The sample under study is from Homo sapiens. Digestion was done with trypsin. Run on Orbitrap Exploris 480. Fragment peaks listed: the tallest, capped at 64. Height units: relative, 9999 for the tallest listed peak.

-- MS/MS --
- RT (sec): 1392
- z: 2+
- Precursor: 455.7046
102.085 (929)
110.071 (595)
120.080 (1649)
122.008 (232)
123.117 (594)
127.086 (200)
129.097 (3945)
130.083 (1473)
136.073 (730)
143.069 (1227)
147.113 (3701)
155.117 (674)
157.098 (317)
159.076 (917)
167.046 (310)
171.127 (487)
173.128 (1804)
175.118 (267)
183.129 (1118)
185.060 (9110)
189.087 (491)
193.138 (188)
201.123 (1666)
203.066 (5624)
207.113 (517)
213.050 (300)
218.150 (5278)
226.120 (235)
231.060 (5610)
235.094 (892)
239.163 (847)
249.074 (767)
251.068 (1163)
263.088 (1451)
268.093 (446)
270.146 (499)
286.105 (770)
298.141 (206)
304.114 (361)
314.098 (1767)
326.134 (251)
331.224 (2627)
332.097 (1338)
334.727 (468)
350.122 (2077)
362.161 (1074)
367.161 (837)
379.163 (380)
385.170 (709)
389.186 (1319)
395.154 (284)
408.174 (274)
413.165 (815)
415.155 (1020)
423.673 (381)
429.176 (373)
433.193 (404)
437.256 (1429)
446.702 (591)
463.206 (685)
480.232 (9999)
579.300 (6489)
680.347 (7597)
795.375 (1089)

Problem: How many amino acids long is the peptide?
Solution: 8 residues.

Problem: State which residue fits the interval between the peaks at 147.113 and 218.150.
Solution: For a gap of 71.037, the match is alanine (A), with residue mass 71.037.

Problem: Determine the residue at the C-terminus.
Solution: That is lysine (K).

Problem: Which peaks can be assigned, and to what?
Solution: 480.232 = y4, 680.347 = y6, 579.300 = y5, 203.066 = a2, 231.060 = b2, 218.150 = y2, 147.113 = y1, 350.122 = internal TVC[Methylthio], 314.098 = b3-H2O, 201.123 = y2-NH3, 263.088 = internal C[Methylthio]L, 389.186 = y7-H2O++, 795.375 = y7, 235.094 = internal C[Methylthio]L-CO, 413.165 = b4-H2O, 249.074 = internal VC[Methylthio], 463.206 = y4-NH3, 446.702 = p-H2O++, 433.193 = internal VC[Methylthio]LA, 304.114 = a3, 213.050 = b2-H2O

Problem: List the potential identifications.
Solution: DDTVC[Methylthio]LAK
Chance of being right: 99%